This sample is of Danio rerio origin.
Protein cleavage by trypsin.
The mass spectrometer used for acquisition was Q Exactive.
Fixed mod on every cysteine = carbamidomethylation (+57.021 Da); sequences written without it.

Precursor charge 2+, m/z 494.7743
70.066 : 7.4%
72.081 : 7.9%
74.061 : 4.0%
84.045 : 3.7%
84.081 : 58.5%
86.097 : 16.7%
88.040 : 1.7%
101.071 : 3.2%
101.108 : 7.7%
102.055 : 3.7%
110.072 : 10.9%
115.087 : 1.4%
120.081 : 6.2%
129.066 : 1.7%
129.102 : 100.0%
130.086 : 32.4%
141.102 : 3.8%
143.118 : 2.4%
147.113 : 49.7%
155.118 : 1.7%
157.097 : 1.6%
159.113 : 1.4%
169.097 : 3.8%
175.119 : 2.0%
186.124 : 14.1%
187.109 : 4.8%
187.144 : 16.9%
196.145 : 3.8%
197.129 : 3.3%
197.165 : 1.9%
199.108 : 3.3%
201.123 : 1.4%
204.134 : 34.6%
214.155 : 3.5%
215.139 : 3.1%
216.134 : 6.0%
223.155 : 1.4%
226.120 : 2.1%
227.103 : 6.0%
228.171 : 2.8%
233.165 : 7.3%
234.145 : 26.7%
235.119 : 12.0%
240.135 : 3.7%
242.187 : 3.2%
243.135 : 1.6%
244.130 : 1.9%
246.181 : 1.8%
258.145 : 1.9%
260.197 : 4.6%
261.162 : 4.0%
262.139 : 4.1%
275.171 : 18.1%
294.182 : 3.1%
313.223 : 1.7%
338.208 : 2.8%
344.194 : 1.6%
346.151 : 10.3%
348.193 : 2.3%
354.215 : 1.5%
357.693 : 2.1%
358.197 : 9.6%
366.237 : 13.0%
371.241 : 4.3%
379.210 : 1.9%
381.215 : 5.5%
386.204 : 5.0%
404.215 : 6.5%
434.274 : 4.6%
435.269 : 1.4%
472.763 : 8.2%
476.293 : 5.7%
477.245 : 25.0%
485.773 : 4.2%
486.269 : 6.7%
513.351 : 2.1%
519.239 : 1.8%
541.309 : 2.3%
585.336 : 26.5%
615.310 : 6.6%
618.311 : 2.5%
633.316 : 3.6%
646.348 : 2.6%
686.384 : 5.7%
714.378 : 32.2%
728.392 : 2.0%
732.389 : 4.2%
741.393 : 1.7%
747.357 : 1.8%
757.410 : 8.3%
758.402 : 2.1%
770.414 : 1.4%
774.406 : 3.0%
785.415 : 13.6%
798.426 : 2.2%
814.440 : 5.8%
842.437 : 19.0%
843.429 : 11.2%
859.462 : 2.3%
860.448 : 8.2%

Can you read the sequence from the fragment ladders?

Precursor (2+) at m/z 494.7743: neutral mass 987.534 Da.

y series, reading in from the C-terminus, initial value water plus a proton (19.018):
y1 147.113: +128.095 = K
y2 204.134: +57.021 = G
y3 275.171: +71.037 = A
y4 404.215: +129.044 = E
y5 519.239: +115.024 = D
y6 618.311: +99.072 = V
y7 774.406: +156.095 = R
From the end of the y ladder to the whole peptide (MH+): 214.14 = possibly L/I + T (order not shown)

Stepping through the b ions from the N-terminus, beginning from a proton (1.007):
b2 215.139: +214.132 = possibly L/I + T (order not shown)
b3 371.241: +156.102 = R
b5 585.336: +214.095 = possibly D + V (order not shown)
b6 714.378: +129.042 = E
b7 785.415: +71.037 = A
b8 842.437: +57.022 = G
From the last b ion to the whole peptide (MH+, less water): 128.09 = K

What the steps support is [214.132 Da]RVDEAGK; they leave the rest open.

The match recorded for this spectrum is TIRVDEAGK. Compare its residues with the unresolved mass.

214.132: TI, 214.132 by calculation
Its calculated mass is 987.535 Da, and the precursor gives 987.534.

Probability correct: 0.99
Matched peaks: 72.081 is imm. V; 74.061 is a1; 84.045 is imm. E-H2O; 84.081 is imm. K-NH3; 86.097 is imm. L/I; 88.040 is imm. D; 101.108 is imm. K; 102.055 is imm. E; 129.102 is y1-H2O; 130.086 is y1-NH3; 147.113 is y1; 186.124 is y2-H2O; 187.109 is y2-NH3; 187.144 is a2; 197.129 is b2-H2O; 204.134 is y2; 215.139 is b2; 258.145 is y3-NH3; 275.171 is y3; 354.215 is b3-NH3; 357.693 is b6++; 371.241 is b3; 386.204 is y4-H2O; 404.215 is y4; 485.773 is precursor-H2O++; 519.239 is y5; 585.336 is b5; 618.311 is y6; 686.384 is a6; 714.378 is b6; 774.406 is y7; 785.415 is b7; 814.440 is a8; 842.437 is b8